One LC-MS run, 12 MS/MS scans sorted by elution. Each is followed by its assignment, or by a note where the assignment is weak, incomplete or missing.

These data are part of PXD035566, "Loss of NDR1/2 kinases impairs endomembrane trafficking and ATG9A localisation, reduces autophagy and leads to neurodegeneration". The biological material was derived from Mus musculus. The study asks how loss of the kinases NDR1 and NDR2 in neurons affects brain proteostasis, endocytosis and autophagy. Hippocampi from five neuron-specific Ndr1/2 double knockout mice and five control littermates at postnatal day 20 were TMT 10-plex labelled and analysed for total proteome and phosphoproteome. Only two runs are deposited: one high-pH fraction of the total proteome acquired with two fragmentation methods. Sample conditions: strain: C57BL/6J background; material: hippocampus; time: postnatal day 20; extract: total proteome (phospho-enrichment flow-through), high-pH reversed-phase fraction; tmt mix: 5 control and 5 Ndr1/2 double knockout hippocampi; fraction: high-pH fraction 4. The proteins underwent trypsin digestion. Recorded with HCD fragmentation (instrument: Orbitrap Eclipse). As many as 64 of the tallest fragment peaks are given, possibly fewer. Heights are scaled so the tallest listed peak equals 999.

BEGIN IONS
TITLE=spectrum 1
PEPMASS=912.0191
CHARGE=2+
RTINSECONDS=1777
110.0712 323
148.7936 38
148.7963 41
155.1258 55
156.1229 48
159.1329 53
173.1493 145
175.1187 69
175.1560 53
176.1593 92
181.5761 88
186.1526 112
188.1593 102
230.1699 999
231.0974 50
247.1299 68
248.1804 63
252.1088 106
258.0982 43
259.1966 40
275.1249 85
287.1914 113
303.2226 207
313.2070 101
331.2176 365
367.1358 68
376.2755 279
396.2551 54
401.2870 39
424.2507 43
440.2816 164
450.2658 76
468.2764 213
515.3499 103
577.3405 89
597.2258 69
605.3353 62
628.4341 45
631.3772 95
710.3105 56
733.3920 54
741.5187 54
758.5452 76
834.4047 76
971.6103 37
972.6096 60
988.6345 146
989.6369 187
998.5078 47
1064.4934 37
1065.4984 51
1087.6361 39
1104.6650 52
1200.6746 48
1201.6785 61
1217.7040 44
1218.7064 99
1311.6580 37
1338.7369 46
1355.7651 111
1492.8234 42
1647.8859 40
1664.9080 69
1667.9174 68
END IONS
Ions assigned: y1 +K[TMT6plex] 376.2755, y4 +LIR 758.5452, y6 +TE 988.6345, y8 +ND 1217.7040, b1 +[TMT6plex]-T 331.2176, b2 +H 468.2764, b3 +H 605.3353, b5 +ND 834.4047, b7 +TE 1064.4934, y2-NH3 515.3499, y3-NH3 628.4341, y4-NH3 741.5187, y6-NH3 971.6103, y8-NH3 1200.6746, b2-H2O 450.2658, a1 303.2226, a2 440.2816, a3 577.3405, int(HND) 367.1358, immonium H 110.0712, intact tag 230.1699, y6-NH3 isotope 972.6096, y6 isotope 989.6369, b7 isotope 1065.4984, y8-NH3 isotope 1201.6785, y8 isotope 1218.7064
Top hit: [TMT6plex]-THHNDTELIRK[TMT6plex] with an M+1 precursor
How sure: 99%
Bond coverage: 6 of 10 | Organism: Mus musculus | Stretches of unproven order: N4-D5, T6-E7, L8-R10

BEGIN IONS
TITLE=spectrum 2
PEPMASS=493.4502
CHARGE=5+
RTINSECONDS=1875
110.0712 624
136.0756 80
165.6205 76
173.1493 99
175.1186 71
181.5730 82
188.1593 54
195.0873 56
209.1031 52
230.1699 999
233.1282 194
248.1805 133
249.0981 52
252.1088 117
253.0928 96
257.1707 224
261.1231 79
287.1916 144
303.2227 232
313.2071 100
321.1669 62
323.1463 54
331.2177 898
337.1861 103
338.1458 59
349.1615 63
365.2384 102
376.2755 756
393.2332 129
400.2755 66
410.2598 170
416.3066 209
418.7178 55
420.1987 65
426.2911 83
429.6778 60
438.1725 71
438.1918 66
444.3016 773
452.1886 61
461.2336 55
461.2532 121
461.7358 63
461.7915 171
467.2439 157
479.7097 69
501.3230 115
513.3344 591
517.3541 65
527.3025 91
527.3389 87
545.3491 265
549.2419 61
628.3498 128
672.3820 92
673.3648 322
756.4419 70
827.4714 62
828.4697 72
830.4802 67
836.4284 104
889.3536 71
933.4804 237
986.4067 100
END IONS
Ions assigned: y1 +K[TMT6plex] 376.2755, y2 +H 513.3344, y2++ 257.1707, y3 +C[Carbamidomethyl] 673.3648, y3++ 337.1861, y4 +Y 836.4284, y4++ 418.7178, y5 +P 933.4804, y5++ 467.2439, b1 +[TMT6plex]-T 331.2177, b2 +L 444.3016, b3 +T 545.3491, b6 +PGG 756.4419, b2-H2O 426.2911, b3-H2O 527.3389, a1 303.2227, a2 416.3066, a3 517.3541, int(GH) 195.0873, int(HA) 209.1031, int(PY-CO) 233.1282, int(GGH) 252.1088, int(HD) 253.0928, int(PY) 261.1231, int(GGHA) 323.1463, int(HAE) 338.1458, int(PGGH) 349.1615, int(PGGHA) 420.1987, int(HDGQ) 438.1725, int(PGGHAE) 549.2419, immonium H 110.0712, immonium Y 136.0756, intact tag 230.1699
Top hit: [TMT6plex]-TLTPGGHAEHDGQPYC[Carbamidomethyl]HK[TMT6plex]
How sure: 99%
Bond coverage: 9 of 17 | Organism: Mus musculus | Stretches of unproven order: P4-G6, H7-Q13

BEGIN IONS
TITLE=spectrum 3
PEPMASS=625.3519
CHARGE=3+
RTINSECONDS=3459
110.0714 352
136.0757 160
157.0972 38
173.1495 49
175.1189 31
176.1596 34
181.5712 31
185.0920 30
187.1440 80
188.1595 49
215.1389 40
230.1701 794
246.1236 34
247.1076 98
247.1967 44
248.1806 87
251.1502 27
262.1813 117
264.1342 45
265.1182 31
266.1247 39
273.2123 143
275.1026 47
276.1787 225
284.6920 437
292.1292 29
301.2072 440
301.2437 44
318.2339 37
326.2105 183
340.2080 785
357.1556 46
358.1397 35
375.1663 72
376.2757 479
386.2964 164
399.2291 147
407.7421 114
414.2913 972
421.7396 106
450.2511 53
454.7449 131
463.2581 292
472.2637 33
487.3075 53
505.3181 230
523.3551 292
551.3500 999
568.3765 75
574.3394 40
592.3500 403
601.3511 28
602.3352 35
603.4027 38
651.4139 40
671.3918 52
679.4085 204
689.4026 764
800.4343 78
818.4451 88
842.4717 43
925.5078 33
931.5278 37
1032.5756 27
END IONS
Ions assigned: y1 +K[TMT6plex] 376.2757, y2 +E 505.3181, y3 +S 592.3500, y4 +P 689.4026, y5 +E 818.4451, y6 +L 931.5278, y7 +T 1032.5756, b1 +[TMT6plex]-A 301.2072, b2 +L 414.2913, b3 +H 551.3500, b3++ 276.1787, b4 +Q 679.4085, b4++ 340.2080, b5 +Y 842.4717, b5++ 421.7396, b6++ +T 472.2637, y2-H2O 487.3075, y3-H2O 574.3394, y4-H2O 671.3918, y5-H2O 800.4343, b6-H2O 925.5078, b6-H2O++ 463.2581, a1 273.2123, a2 386.2964, a3 523.3551, a4 651.4139, int(PS-CO) 157.0972, int(PS) 185.0920, int(TL-CO) 187.1440, int(TL) 215.1389, int(YT-H2O) 247.1076, int(LH) 251.1502, int(QY-CO) 264.1342, int(YT) 265.1182, int(HQ) 266.1247, int(QY) 292.1292, immonium H 110.0714, immonium Y 136.0757, intact tag 230.1701
Top hit: [TMT6plex]-ALHQYTLEPSEK[TMT6plex]
How sure: 99%
Bond coverage: 11 of 11 | Organism: Mus musculus | Stretches of unproven order: none

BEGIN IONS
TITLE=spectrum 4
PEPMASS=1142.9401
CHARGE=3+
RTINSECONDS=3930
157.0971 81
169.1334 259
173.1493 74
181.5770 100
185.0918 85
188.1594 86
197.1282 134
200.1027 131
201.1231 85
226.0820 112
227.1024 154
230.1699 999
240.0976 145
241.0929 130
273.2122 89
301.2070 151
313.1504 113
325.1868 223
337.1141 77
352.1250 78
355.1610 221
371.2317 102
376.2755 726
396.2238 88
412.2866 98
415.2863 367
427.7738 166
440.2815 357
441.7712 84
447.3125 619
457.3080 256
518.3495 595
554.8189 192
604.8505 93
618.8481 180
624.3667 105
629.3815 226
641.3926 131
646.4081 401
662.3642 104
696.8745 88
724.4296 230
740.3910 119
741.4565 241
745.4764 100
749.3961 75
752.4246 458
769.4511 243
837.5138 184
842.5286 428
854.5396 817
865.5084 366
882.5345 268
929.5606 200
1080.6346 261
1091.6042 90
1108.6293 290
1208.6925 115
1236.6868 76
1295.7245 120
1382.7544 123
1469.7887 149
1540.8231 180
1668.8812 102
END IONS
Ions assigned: y1 +K[TMT6plex] 376.2755, y2 +A 447.3125, y3 +A 518.3495, y4 +Q 646.4081, y5 +V 745.4764, y6 +P 842.5286, y7 +S 929.5606, b1 +[TMT6plex]-A 301.2070, b2 +R 457.3080, b4 +PS 641.3926, b5 +Q 769.4511, b6 +L 882.5345, b6++ 441.7712, b8 +PE 1108.6293, b8++ 554.8189, b9 +Q 1236.6868, b9++ 618.8481, b10++ +S 662.3642, b12++ +SS 749.3961, y4-NH3 629.3815, b2-NH3 440.2815, b4-NH3 624.3667, b5-NH3 752.4246, b6-NH3 865.5084, b8-NH3 1091.6042, b11-H2O++ 696.8745, b12-H2O++ 740.3910, a1 273.2122, a5 741.4565, a6 854.5396, a8 1080.6346, a9 1208.6925, int(PS-CO) 157.0971, int(PV-CO) 169.1334, int(PS) 185.0918, int(PV) 197.1282, int(AQ) 200.1027, int(IS) 201.1231, int(PE) 227.1024, int(PSQ) 313.1504, int(PVQ) 325.1868, int(PEQ) 355.1610, int(PVQA) 396.2238, intact tag 230.1699
Top hit: [TMT6plex]-ARPSQLPEQSSSAQQNGSVSDISPVQAAK[TMT6plex] with an M+1 precursor
How sure: 98%
Bond coverage: 16 of 28 | Organism: Mus musculus | Stretches of unproven order: P3-S4, P7-E8, A13-I22

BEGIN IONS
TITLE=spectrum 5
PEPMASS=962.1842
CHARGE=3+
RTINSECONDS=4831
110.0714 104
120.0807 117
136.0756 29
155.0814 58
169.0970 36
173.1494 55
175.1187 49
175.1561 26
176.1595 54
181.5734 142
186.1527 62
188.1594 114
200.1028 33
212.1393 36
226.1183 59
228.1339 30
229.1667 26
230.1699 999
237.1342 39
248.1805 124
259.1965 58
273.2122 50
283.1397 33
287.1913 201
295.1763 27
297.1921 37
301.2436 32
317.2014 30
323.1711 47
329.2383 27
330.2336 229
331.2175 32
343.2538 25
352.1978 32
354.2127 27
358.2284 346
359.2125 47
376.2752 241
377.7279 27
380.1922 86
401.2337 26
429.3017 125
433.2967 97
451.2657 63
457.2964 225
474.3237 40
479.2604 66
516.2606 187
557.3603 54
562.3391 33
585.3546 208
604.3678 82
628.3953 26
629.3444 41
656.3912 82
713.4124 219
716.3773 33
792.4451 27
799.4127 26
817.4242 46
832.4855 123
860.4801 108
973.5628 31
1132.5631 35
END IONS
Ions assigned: y1 +K[TMT6plex] 376.2752, y2 +G 433.2967, y3 +E 562.3391, b1 +[TMT6plex]-G 287.1913, b2 +A 358.2284, b3 +V 457.2964, b4 +Q 585.3546, b5 +A 656.3912, b6 +G 713.4124, b7 +F 860.4801, b8 +L 973.5628, a1 259.1965, a2 330.2336, a3 429.3017, a4 557.3603, a5 628.3953, a7 832.4855, int(GPA) 226.1183, int(AGV) 228.1339, int(GPAG) 283.1397, int(PGPA) 323.1711, int(PGPAG) 380.1922, int(PGPAGV) 479.2604, immonium F 120.0807, intact tag 230.1699
Top hit: [TMT6plex]-GAVQAGFLPGPAGVPREGSGTGEEGK[TMT6plex] with an M+1 precursor
How sure: 90%
Bond coverage: 11 of 25 | Organism: Mus musculus | Stretches of unproven order: P9-E23

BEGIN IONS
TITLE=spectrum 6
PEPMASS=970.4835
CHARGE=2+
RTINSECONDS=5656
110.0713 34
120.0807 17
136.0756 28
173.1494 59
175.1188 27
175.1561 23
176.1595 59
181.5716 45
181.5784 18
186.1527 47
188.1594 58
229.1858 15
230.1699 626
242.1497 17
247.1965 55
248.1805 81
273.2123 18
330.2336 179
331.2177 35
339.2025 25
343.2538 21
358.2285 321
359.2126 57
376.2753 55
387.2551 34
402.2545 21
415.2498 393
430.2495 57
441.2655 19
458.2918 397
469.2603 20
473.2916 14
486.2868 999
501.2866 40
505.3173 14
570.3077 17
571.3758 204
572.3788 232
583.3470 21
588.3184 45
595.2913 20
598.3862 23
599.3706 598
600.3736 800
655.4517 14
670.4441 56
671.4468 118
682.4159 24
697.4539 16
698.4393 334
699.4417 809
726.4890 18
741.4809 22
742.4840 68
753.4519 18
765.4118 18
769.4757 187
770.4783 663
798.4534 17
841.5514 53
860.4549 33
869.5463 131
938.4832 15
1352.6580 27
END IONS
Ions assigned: y1 +R 175.1188, y13 1352.6580, b1 +[TMT6plex]-E 359.2126, b2 +A 430.2495, b3 +A 501.2866, b4 +S 588.3184, b6 +PL 798.4534, b4-H2O 570.3077, a1 331.2177, a2 402.2545, a3 473.2916, immonium Y 136.0756, intact tag 230.1699
Top hit: [TMT6plex]-EAASPLQAMSSYTAAGR
How sure: 40%

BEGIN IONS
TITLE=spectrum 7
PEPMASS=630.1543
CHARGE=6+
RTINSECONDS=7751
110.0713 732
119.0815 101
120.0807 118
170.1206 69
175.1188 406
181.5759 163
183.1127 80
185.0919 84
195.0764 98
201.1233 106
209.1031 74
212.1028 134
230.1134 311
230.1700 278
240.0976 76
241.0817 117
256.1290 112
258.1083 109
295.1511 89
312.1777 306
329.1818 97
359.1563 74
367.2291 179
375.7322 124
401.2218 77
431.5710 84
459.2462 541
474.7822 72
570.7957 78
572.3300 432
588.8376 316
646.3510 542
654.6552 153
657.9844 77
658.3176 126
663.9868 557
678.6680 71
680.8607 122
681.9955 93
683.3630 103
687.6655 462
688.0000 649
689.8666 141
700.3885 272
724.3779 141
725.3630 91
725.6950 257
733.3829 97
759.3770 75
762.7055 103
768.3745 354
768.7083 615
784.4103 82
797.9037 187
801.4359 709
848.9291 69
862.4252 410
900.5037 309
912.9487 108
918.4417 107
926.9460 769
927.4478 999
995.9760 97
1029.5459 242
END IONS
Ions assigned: y1 +R 175.1188, y2 +H 312.1777, y3 +F 459.2462, y4 +L 572.3300, y5 +Q 700.3885, y6 +T 801.4359, y6++ 401.2218, y7 +V 900.5037, y8 +E 1029.5459, b1 +[TMT6plex]-H 367.2291, b4++ +LNR 375.7322, b6++ +PT 474.7822, b8++ +LD 588.8376, b9++ +D 646.3510, b10++ +S 689.8666, b11++ +S 733.3829, b12++ +E 797.9037, b13++ +E 862.4252, b14++ +E 926.9460, b15+++ +H 663.9868, b16+++ +A 687.6655, b17+++ +I 725.3630, b18+++ +E 768.3745, y2-NH3 295.1511, y5-NH3 683.3630, y6-NH3 784.4103, y9-NH3++ 570.7957, b10-H2O++ 680.8607, b11-H2O++ 724.3779, b14-NH3++ 918.4417, int(VT-H2O) 183.1127, int(VT) 201.1233, int(HA) 209.1031, int(TQ-H2O) 212.1028, int(TQ) 230.1134, int(QE-H2O) 240.0976, int(QE) 258.1083, int(VTQ) 329.1818, int(TQE) 359.1563, immonium H 110.0713, immonium F 120.0807, intact tag 230.1700, b16+++ isotope 688.0000, b17+++ isotope 725.6950, b18+++ isotope 768.7083, b14++ isotope 927.4478
Top hit: [TMT6plex]-HLNRPTLDDSSEEEHAIEITTQEVTQLFHR with an M+1 precursor
How sure: 99%
Bond coverage: 22 of 29 | Organism: Mus musculus | Stretches of unproven order: L2-R4, P5-T6, L7-D8, I19-Q22

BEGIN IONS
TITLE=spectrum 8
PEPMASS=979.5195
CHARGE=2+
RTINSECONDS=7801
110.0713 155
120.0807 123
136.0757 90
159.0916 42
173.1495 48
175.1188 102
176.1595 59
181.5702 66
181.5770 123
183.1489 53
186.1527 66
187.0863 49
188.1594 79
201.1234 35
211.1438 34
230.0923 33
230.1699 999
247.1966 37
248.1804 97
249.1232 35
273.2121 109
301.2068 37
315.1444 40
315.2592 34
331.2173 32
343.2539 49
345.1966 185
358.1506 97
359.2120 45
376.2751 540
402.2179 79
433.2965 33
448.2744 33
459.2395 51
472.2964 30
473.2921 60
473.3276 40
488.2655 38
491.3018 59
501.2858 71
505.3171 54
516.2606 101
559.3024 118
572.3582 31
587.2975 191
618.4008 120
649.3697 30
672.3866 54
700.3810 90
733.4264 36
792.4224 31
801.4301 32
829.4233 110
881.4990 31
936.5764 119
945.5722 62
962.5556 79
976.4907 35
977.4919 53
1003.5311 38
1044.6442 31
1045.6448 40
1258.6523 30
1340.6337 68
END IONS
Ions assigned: y1 +K[TMT6plex] 376.2751, y2 +E 505.3171, y3 +L 618.4008, y4 +D 733.4264, b1 +[TMT6plex]-D 345.1966, b2 +N 459.2395, b3 +G 516.2606, b4 +A 587.2975, b5 +I 700.3810, b6 +E 829.4233, b7 +F 976.4907, a3 488.2655, a4 559.3024, a5 672.3866, a6 801.4301, immonium F 120.0807, intact tag 230.1699, b7 isotope 977.4919
Top hit: [TMT6plex]-DNGAIEFTFDLEK[TMT6plex] with an M+1 precursor
How sure: 99%
Bond coverage: 11 of 12 | Organism: Mus musculus | Stretches of unproven order: T8-F9

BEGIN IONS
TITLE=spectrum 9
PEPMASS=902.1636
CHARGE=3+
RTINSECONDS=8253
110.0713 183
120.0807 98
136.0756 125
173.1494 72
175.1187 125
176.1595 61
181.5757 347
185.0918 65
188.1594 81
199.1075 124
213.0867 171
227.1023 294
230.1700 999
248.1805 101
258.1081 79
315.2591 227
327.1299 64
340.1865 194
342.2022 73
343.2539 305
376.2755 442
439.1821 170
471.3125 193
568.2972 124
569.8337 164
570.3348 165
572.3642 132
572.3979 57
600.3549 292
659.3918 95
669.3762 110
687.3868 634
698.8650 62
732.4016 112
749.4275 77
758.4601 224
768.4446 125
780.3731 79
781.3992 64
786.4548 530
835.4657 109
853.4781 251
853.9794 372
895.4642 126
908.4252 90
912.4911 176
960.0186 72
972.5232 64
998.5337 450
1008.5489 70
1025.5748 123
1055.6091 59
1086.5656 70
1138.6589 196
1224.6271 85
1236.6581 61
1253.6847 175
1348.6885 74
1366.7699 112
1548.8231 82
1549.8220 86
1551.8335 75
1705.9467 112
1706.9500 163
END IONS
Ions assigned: y1 +K[TMT6plex] 376.2755, y4 +C[Carbamidomethyl]GR 749.4275, y5 +Y 912.4911, y6 +I 1025.5748, y7 +L 1138.6589, y7++ 569.8337, y8 +D 1253.6847, y9 +I 1366.7699, y12 +PEL 1705.9467, y12++ 853.4781, b1 +[TMT6plex]-L 343.2539, b2 +Q 471.3125, b3 +E 600.3549, b4 +S 687.3868, b5 +V 786.4548, b7 +PD 998.5337, b9 +PE 1224.6271, y4-NH3 732.4016, y5-NH3 895.4642, y6-NH3 1008.5489, y8-NH3 1236.6581, b4-H2O 669.3762, b5-H2O 768.4446, a1 315.2591, a3 572.3642, a4 659.3918, a5 758.4601, int(PD-CO) 185.0918, int(PE-CO) 199.1075, int(PD) 213.0867, int(PE) 227.1023, int(QE) 258.1081, int(PEL) 340.1865, int(LID) 342.2022, int(PDPE) 439.1821, int(PELID) 568.2972, immonium Y 136.0756, intact tag 230.1700, y7++ isotope 570.3348, y12++ isotope 853.9794, y12 isotope 1706.9500
Top hit: [TMT6plex]-LQESVPDPELIDLIYC[Carbamidomethyl]GRK[TMT6plex] with an M+1 precursor
How sure: 99%
Bond coverage: 14 of 18 | Organism: Mus musculus | Stretches of unproven order: P6-D7, P8-E9, C16-R18

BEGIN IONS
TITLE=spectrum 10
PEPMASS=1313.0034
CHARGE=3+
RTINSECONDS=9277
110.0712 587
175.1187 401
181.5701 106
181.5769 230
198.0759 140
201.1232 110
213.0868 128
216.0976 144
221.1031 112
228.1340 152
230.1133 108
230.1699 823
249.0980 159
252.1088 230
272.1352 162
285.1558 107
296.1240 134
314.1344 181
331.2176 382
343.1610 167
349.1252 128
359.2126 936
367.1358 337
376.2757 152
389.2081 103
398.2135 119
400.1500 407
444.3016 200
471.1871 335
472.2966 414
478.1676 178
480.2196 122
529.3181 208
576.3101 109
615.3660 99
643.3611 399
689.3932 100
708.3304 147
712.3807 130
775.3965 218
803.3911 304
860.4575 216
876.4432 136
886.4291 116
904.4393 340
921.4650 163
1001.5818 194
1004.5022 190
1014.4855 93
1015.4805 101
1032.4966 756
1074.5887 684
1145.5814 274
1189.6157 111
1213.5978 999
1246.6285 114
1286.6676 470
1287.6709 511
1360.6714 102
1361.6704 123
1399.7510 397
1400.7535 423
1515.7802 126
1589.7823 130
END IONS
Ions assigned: y1 +R 175.1187, y5 576.3101, y6 +L 689.3932, y8 +GN 860.4575, y10 +TI 1074.5887, y11 +D 1189.6157, y12 +P 1286.6676, y13 +L 1399.7510, b1 +[TMT6plex]-E 359.2126, b2 +I 472.2966, b3 +G 529.3181, b4 +N 643.3611, b5 +C[Carbamidomethyl] 803.3911, b6 +T 904.4393, b7 +Q 1032.4966, b8 +I 1145.5814, b9 +T 1246.6285, b10 +N 1360.6714, y2-NH3 272.1352, b6-H2O 886.4291, b7-H2O 1014.4855, a1 331.2176, a2 444.3016, a4 615.3660, a5 775.3965, a6 876.4432, a7 1004.5022, int(LS) 201.1232, int(PD) 213.0868, int(TN) 216.0976, int(NL) 228.1340, int(TQ) 230.1133, int(HN) 252.1088, int(IGN) 285.1558, int(PDT-H2O) 296.1240, int(PDT) 314.1344, int(NLD) 343.1610, int(HND) 367.1358, int(HNDL) 480.2196, immonium H 110.0712, intact tag 230.1699, b7-H2O isotope 1015.4805, y12 isotope 1287.6709, b10 isotope 1361.6704, y13 isotope 1400.7535
Top hit: [TMT6plex]-EIGNC[Carbamidomethyl]TQITNLDLQHNDLLDLPDTIGNLSSLNR with an M+1 precursor
How sure: 95%
Bond coverage: 18 of 32 | Organism: Mus musculus | Stretches of unproven order: L11-D20, T24-I25, G26-N27, S29-N32

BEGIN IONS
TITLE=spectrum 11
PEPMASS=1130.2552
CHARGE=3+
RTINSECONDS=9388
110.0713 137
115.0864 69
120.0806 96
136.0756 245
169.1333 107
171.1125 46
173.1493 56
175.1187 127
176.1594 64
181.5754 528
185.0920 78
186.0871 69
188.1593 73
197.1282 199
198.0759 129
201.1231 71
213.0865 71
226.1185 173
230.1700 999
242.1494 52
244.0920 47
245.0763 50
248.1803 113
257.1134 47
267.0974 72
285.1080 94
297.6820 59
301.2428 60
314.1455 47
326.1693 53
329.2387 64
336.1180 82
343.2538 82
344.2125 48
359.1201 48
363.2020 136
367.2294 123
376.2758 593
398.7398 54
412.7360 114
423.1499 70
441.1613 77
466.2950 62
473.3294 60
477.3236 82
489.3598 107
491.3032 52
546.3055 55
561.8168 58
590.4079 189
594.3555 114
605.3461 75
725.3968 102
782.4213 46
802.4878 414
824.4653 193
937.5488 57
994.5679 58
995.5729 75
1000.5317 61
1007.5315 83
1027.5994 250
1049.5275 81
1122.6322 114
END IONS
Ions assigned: y1 +K[TMT6plex] 376.2758, y2 +D 491.3032, y3 +N 605.3461, y7 1049.5275, b1 +[TMT6plex]-H 367.2294, b2 +V 466.2950, b3 +Q 594.3555, b3++ 297.6820, b4 +M 725.3968, b4++ 363.2020, b5 +V 824.4653, b5++ 412.7360, b6 +L 937.5488, b7 +G 994.5679, b8 +Q 1122.6322, b8++ 561.8168, int(DEN) 359.1201, immonium H 110.0713, immonium Y 136.0756, intact tag 230.1700, b7 isotope 995.5729
Top hit: [TMT6plex]-HVQMVLGQLIDENYLDQLSEEVNDK[TMT6plex] with an M+1 precursor
How sure: 98%
Bond coverage: 12 of 24 | Organism: Mus musculus | Stretches of unproven order: L9-L18, S19-V22

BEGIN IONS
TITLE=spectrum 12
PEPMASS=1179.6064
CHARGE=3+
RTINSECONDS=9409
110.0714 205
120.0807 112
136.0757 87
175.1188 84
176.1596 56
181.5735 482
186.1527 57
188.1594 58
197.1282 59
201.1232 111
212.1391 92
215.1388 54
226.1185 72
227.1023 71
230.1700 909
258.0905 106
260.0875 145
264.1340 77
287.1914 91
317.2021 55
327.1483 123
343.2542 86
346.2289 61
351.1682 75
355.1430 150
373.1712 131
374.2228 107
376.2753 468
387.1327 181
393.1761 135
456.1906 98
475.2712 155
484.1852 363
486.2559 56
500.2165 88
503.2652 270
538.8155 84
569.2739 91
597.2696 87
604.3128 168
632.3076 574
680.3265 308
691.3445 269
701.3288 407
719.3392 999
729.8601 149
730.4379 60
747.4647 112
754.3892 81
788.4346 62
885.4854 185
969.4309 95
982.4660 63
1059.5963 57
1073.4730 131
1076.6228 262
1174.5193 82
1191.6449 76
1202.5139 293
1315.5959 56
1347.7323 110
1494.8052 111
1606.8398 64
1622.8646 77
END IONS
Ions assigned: y1 +K[TMT6plex] 376.2753, y4 +NTR 747.4647, y7 +VTE 1076.6228, y7++ 538.8155, y8 +D 1191.6449, y10 +GV 1347.7323, y11 +F 1494.8052, y12 +Q 1622.8646, b1 +[TMT6plex]-G 287.1914, b2 +S 374.2228, b3 +E 503.2652, b4 +E 632.3076, b5 +S 719.3392, b8 +PPC[Carbamidomethyl] 1073.4730, b9 +E 1202.5139, b10 +I 1315.5959, y4-NH3 730.4379, y7-NH3 1059.5963, b5-H2O 701.3288, a2 346.2289, a3 475.2712, a4 604.3128, a5 691.3445, a9 1174.5193, int(LS) 201.1232, int(PC[Carbamidomethyl]) 258.0905, int(SGD) 260.0875, int(PPC[Carbamidomethyl]) 355.1430, int(LSGD) 373.1712, int(PC[Carbamidomethyl]E) 387.1327, int(PPC[Carbamidomethyl]E) 484.1852, int(PC[Carbamidomethyl]EI) 500.2165, int(PPC[Carbamidomethyl]EI) 597.2696, immonium F 120.0807, intact tag 230.1700
Top hit: [TMT6plex]-GSEESPPC[Carbamidomethyl]EILSGDIIQFGVDVTENTRK[TMT6plex] with an M+1 precursor
How sure: 99%
Bond coverage: 15 of 27 | Organism: Mus musculus | Stretches of unproven order: P6-C8, L11-I16, G19-V20, V22-E24, N25-R27